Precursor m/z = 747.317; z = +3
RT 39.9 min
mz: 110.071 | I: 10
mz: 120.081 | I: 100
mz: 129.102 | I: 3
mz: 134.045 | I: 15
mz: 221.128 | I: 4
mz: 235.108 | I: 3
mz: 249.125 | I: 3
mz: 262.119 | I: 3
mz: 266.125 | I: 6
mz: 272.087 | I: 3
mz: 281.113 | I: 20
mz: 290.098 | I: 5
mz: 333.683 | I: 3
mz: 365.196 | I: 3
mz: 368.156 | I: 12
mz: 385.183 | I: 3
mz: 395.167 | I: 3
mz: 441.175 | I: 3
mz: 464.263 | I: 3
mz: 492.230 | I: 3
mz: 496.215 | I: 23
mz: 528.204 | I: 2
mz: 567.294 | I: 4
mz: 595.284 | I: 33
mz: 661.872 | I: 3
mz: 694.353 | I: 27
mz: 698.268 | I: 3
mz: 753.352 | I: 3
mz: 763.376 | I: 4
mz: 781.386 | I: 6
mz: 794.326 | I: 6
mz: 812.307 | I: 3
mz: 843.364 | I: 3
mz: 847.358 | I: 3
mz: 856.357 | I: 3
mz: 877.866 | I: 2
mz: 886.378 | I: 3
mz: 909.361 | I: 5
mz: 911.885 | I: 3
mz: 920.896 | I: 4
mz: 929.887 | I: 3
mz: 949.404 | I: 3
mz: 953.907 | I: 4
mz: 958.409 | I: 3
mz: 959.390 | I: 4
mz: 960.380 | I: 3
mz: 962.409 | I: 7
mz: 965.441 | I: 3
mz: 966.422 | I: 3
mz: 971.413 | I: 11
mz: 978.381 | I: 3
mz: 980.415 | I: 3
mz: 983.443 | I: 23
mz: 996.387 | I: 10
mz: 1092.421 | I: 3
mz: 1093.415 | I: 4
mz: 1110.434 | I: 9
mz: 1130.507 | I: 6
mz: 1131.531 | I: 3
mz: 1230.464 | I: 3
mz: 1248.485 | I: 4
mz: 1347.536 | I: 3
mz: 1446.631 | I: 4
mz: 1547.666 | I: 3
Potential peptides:
- TEHQVVSSDFNSDTHSSTFD, 99%
PTMs: none
Backbone bonds with an ion: 15 of 19
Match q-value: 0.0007
Species: Homo sapiens
Observed mass: 2238.929 Da
Stretches of unproven order: T1-H3, S8-D9, H15-S16
Annotation: F immonium at 120.08, b5+ at 595.28, b6+ at 694.35, b9+ at 983.44, b4+ at 496.22, y2+ at 281.11, y1+ at 134.05, b3+ at 368.16, b18-H2O++ at 971.41, y9+ at 996.39, H immonium at 110.07, y10+ at 1110.43, b7+ at 781.39, internal-HQ at 266.13, y7+ at 794.33, b10+ at 1130.51, internal-SSD at 290.10, y8+ at 909.36, b17-H2O++ at 920.90, internal-TF-CO at 221.13, b13+ at 1446.63, b7-H2O+ at 763.38, y10-NH3+ at 1093.42, b16++ at 886.38, internal-SSD-H2O at 272.09, b18++ at 980.42, b9-NH3+ at 966.42, internal-TF at 249.13, b9-H2O+ at 965.44, internal-EHQ at 395.17, b9++ at 492.23, y9-H2O+ at 978.38, internal-FN at 262.12, internal-HQVV at 464.26, y10-H2O+ at 1092.42, internal-SDTH at 441.18, internal-HQV at 365.20, b14+ at 1547.67, b17++ at 929.89, b16-NH3++ at 877.87

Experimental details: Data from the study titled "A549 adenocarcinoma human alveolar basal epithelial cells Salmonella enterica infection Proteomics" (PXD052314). The study covers Escherichia coli and Homo sapiens. The sample: strain: A549; material: cells. The peptides went into the measurement without being digested by a protease. Data were collected with HCD fragmentation on Orbitrap Exploris 480.